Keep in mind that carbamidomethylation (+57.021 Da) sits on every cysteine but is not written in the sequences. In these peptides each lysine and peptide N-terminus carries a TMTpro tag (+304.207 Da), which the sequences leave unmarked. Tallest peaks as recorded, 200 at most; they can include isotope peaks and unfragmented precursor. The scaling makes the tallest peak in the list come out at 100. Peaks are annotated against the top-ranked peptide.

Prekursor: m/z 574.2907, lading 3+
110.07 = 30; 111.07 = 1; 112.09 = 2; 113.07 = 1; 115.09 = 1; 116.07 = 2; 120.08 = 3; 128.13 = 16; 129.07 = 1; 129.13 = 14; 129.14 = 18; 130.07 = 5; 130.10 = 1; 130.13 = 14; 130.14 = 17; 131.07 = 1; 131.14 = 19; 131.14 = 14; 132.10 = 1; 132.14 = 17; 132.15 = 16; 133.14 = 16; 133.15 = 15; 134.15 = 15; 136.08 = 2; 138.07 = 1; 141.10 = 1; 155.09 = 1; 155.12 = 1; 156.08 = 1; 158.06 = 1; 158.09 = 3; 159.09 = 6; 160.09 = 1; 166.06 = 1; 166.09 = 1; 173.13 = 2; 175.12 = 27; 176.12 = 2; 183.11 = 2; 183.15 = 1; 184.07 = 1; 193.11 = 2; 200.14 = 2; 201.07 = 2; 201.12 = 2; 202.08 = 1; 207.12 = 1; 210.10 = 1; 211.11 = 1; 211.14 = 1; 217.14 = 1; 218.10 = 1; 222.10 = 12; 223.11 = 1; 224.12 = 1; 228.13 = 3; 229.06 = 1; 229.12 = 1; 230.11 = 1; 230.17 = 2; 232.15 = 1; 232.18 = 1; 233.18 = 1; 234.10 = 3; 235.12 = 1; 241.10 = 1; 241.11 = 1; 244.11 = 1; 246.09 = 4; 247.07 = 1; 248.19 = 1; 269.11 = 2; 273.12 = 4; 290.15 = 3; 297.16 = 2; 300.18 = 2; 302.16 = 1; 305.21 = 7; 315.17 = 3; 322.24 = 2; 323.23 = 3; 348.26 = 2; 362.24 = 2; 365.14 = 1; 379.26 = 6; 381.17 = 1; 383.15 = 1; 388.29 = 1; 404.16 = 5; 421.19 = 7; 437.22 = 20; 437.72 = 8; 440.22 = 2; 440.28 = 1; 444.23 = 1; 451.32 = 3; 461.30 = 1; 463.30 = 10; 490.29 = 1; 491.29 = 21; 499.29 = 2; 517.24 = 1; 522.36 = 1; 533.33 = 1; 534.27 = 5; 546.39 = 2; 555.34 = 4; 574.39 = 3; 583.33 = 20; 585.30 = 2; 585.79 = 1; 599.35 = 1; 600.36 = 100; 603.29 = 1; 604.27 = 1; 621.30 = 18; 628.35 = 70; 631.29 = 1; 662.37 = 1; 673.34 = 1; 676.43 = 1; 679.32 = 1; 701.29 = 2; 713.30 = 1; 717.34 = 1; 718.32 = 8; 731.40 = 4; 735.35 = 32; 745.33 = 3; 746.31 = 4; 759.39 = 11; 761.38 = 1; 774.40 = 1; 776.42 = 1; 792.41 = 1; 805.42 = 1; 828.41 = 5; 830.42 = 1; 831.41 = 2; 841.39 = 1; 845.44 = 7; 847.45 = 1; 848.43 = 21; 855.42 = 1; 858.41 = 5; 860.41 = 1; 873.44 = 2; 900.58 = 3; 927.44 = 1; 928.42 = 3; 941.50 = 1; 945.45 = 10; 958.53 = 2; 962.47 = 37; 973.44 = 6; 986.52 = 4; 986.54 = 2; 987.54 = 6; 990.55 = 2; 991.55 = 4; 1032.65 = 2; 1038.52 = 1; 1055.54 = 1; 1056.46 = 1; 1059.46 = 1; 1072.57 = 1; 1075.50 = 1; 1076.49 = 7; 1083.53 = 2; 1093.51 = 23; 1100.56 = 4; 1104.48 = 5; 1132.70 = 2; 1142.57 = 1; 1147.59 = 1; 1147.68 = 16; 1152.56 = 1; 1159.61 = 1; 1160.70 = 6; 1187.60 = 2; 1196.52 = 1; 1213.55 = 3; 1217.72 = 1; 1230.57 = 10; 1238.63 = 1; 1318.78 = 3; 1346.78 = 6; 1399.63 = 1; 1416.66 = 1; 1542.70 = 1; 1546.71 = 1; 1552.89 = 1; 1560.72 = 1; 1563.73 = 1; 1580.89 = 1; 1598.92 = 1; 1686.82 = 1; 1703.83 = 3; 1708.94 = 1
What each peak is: 175.12 is y1, 290.15 is y2, 421.19 is y3, 534.27 is y4, 621.30 is y5, 735.35 is y6, 848.43 is y7, 962.47 is y8, 1093.51 is y9, 1230.57 is y10, 491.29 is b1, 628.35 is b2, 759.39 is b3, 873.44 is b4, 437.22 is b4^2, 986.52 is b5, 1100.56 is b6, 1187.60 is b7, 158.09 is y1-17, 273.12 is y2-17, 404.16 is y3-17, 517.24 is y4-17, 603.29 is y5-18, 604.27 is y5-17, 717.34 is y6-18, 718.32 is y6-17, 830.42 is y7-18, 831.41 is y7-17, 945.45 is y8-17, 1075.50 is y9-18, 1076.49 is y9-17, 1213.55 is y10-17, 855.42 is b4-18, 1083.53 is b6-17, 585.30 is b7-18^2, 463.30 is a1, 600.36 is a2, 731.40 is a3, 845.44 is a4, 958.53 is a5, 1072.57 is a6, 173.13 is int. SL-28, 183.11 is int. SL-18, 184.07 is int. NS-18, 200.14 is int. NL-28, 201.12 is int. SL, 202.08 is int. NS, 218.10 is int. MN-28, 228.13 is int. NL, 241.11 is int. HM-28, 246.09 is int. MN, 247.07 is int. MD, 269.11 is int. HM, 297.16 is int. LNS-18, 315.17 is int. LNS, 383.15 is int. HMN, 110.07 is imm. H, 112.09 is imm. R-17, 159.09 is imm. W, 305.21 is tag ion, 128.13 is reporter, 129.13 is reporter, 129.14 is reporter, 130.13 is reporter, 130.14 is reporter, 131.14 is reporter, 131.14 is reporter, 132.14 is reporter, 132.15 is reporter, 133.14 is reporter, 133.15 is reporter, 134.15 is reporter, 111.07 is imm. H M+1, 160.09 is imm. W M+1, 176.12 is y1 M+1, 437.72 is b4^2 M+1
Possible sequences:
1. WHMNLNSLMDR | 0.99
PTMs: only the fixed ones
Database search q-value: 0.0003
Protein: Endonuclease domain containing 1 (Endod1, D3ZIP8)
Position in protein: 173-183
Species: Rattus norvegicus

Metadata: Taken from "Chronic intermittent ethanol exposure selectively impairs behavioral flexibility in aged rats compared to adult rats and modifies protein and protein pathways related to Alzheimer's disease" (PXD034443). The sample analysed here came from Rattus norvegicus. Recorded for this sample: material: hippocampus; time: aged (70 weeks old at start); tmt mix: ethanol gavage and water gavage rats; fraction: 13. The digesting enzyme was trypsin. Measured on Q Exactive HF.